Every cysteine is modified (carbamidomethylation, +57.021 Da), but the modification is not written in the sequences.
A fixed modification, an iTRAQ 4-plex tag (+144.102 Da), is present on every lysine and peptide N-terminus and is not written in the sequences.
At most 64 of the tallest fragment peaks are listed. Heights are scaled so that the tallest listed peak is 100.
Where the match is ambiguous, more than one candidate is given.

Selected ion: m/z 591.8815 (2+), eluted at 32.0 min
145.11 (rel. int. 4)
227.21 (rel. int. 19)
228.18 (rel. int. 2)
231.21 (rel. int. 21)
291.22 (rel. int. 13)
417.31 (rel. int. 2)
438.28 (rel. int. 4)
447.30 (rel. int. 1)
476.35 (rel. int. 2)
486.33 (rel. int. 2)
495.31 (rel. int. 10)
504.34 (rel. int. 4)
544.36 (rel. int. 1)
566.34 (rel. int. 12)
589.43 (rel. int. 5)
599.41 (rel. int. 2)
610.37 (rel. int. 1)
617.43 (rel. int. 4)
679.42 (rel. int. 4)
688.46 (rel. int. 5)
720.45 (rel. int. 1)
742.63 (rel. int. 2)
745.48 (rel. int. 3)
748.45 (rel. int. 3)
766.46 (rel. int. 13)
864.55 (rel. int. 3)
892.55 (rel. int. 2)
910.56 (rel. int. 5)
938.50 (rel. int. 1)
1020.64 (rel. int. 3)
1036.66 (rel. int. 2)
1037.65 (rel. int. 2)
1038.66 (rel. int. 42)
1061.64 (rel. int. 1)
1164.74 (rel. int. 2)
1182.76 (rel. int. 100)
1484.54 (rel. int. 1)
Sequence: KSIAGFK 99%
Theoretical neutral mass: 1181.7498 Da
Precursor mass error: -1.1 ppm
Backbone bonds with an ion: 6 of 6
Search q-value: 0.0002
Source protein: Large ribosomal subunit protein uL5 (rplE, Q5F5T9)
Organism: Neisseria gonorrhoeae
Precursor neutral mass: 1181.748 Da
Ion assignments:
y1 291.22
y2 438.28
y3 495.31
y4 566.34
y5 679.42
y6 766.46
b1 417.31
b2 504.34
b3 617.43
b4 688.46
b5 745.48
b6 892.55
y6-H2O 748.45
b2-H2O 486.33
b3-H2O 599.41
a2 476.35
a3 589.43
a6 864.55
p 1182.76
cleaved tag 145.11

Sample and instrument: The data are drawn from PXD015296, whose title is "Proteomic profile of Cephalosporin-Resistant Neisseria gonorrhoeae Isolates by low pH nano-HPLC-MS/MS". The sample was taken from Neisseria gonorrhoeae. Sample conditions: material: cells; medium: GC agar; time: 20 h growth; extract: whole-cell lysate, tryptic peptides; itraq channels: reference strain ATCC 49226 (114) and three cephalosporin-resistant clinical isolates (115, 116, 117). Proteins were cut into peptides with trypsin. Acquisition was done on Q Exactive.